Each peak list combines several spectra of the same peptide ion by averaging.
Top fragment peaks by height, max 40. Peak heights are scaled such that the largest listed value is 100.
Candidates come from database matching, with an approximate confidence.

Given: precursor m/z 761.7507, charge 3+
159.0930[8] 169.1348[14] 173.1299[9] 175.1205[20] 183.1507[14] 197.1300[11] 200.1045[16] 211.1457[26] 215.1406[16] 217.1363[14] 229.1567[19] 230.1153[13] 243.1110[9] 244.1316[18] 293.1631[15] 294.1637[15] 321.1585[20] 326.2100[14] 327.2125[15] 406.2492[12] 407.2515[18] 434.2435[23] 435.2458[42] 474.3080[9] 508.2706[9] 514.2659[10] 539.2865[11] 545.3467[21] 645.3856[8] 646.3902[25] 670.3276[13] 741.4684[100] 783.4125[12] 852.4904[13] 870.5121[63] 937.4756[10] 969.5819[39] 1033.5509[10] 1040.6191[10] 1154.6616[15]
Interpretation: SGTPTLMISIQNAVEPVASLVR
Probability: 90%
Molecular formula: C99H171N27O32S
Peak identities: 169.1348: int(PV-CO), 175.1205: y1+, 197.1300: int(PV), 215.1406: int(TL), 243.1110: int(QN), 474.3080: y4+, 539.2865: b6-H2O+, 545.3467: y5+, 670.3276: b7-H2O+, 741.4684: y7+, 783.4125: b8-H2O+, 870.5121: y8+, 969.5819: y9+, 1040.6191: y10+, 1154.6616: y11+

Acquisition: Sample species: Escherichia coli. The experiment used HCD for fragmentation.